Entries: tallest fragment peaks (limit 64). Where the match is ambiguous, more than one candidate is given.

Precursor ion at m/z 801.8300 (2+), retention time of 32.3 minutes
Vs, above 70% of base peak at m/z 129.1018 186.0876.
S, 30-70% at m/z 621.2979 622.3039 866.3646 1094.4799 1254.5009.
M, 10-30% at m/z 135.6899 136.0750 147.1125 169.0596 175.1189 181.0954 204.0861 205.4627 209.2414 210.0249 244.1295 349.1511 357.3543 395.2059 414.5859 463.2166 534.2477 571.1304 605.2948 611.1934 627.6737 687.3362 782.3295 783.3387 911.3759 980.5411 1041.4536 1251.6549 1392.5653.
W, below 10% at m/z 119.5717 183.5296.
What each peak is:
186.0876 → b2
129.1018 → y1-H2O
1094.4799 → y10
866.3646 → y8
1254.5009 → b11
605.2948 → y6
136.0750 → Imm-Y
169.0596 → b2-NH3
147.1125 → y1
463.2166 → y4
534.2477 → y5
244.1295 → y2-H2O
349.1511 → b3
Rank 1: GQYC(cam)DIC(cam)TAANSN(deam)K (prob. 55%) / GQYC(cam)DIC(cam)TAAN(deam)SNK (prob. 45%)
The site of the modification is ambiguous.
Taxon: Homo sapiens; Precursor neutral mass: 1601.645 Da

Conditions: The sample analysed here came from Homo sapiens. Recorded for this sample: material: saphenous vein tissue; clinical group: varicose vein; extract: 4 M guanidine hydrochloride extract. Protease: trypsin. Acquired with HCD fragmentation.